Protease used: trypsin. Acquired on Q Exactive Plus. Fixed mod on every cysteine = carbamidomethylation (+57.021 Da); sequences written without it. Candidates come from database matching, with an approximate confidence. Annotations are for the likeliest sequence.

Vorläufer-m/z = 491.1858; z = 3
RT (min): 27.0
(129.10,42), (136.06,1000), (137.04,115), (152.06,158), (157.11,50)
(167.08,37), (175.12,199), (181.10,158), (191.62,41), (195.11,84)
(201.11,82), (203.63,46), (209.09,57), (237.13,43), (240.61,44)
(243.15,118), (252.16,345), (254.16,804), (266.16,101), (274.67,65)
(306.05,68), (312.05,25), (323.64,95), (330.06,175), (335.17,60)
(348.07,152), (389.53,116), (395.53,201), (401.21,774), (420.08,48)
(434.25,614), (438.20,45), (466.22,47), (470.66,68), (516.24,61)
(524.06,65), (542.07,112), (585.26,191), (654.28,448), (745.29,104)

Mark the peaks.
y1 +R: 175.12
y3 +PE: 401.21
y3^2: 201.11
y4 +D: 516.24
y7^2 +PCS[+79.9663]: 470.66
b2 +RP: 254.16
y1-H2O: 157.11
y5-H3PO4: 585.26
y6-H3PO4: 745.29
b2-NH3: 237.13
b4-H3PO4: 434.25
b5-H3PO4^2: 266.16
int. PP: 195.11

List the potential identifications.
RPPT[+79.9663]PCS[+79.9663]DPER, probability 99%

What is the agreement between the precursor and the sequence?
Against the calculated m/z of 491.1861, the error is -0.6 ppm.

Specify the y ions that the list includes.
y1, y3, y4 and y7.

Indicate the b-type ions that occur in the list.
b2.